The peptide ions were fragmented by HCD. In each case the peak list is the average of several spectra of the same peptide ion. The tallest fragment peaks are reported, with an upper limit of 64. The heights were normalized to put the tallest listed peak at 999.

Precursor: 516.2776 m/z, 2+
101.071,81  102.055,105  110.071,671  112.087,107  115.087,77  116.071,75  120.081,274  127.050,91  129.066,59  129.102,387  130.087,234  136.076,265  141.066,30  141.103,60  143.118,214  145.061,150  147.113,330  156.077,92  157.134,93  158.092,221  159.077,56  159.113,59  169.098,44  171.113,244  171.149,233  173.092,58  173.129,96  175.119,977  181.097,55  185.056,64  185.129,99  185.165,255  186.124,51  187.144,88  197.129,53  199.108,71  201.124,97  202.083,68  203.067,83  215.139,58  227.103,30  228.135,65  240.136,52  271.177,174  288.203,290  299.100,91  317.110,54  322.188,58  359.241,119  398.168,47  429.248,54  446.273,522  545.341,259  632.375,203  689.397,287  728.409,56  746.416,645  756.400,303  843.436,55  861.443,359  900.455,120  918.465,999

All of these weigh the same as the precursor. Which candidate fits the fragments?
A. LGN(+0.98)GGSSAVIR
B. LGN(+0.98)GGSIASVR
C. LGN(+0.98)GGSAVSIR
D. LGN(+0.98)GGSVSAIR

D; LGN(+0.98)GGSVSAIR.

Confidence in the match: 0.99
Fragment annotation: 918.465 (y10), 175.119 (y1), 746.416 (y8), 446.273 (y4), 861.443 (y9), 288.203 (y2), 689.397 (y7), 545.341 (y5), 171.113 (b2), 158.092 (y1-NH3), 143.118 (a2), 632.375 (y6), 271.177 (y2-NH3), 145.061 (int. GS), 900.455 (y10-H2O), 359.241 (y3), 112.087 (immonium R-NH3), 185.129 (int. AI), 157.134 (int. AI-CO), 127.050 (int. GS-H2O), 202.083 (int. GGS), 728.409 (y8-H2O), 159.077 (int. SA), 843.436 (y9-H2O), 317.110 (int. N(+0.98)GGS), 429.248 (y4-NH3), 141.066 (int. SA-H2O)